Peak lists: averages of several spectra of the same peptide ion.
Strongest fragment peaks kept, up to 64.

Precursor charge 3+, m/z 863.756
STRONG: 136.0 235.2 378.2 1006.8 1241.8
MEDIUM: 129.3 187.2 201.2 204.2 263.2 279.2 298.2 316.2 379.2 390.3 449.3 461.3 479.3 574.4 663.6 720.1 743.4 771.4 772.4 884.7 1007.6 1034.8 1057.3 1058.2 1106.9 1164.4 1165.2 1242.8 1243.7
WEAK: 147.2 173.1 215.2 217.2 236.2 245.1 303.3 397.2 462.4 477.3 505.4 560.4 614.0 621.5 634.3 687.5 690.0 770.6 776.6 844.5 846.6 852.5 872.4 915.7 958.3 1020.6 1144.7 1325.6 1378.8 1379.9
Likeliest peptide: VYDVTPFMEEHPGGDEVLLASVGK
Reliability: secure
Other contenders: nothing close
PTMs: none
Calculated monoisotopic mass: 2588.2469 Da
Explained intensity: 71%
Fragment assignments: y19²⁺ = 1006.8 | b3 = 378.2 | Imm-Y = 136.0 | a2 = 235.2 | y13 = 1241.8 | y20²⁺ = 1057.3 | y5 = 461.3 | y13 iso1 = 1242.8 | y22²⁺ = 1164.4 | b14-H2O²⁺ = 771.4 | y4 = 390.3 | y2 = 204.2 | b2 = 263.2 | y2-NH3 = 187.2 | y17²⁺ = 884.7 | y21²⁺ = 1106.9 | b3 iso1 = 379.2 | y6 = 574.4 | a4 = 449.3 | b2-H2O = 245.1 | y18²⁺ = 958.3 | y7 = 687.5 | y14²⁺ = 690.0 | y14 = 1378.8 | y14 iso1 = 1379.9 | y3 = 303.3 | y5 iso1 = 462.4 | b5-H2O = 560.4 | y12 = 1144.7 | y22³⁺ = 776.6 | y13²⁺ = 621.5 | y1 = 147.2 | b4 = 477.3 | y9 = 915.7

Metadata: The sample derives from Zea mays. Precursor fragmentation: HCD. Fragment m/z values are accurate only to about 0.5.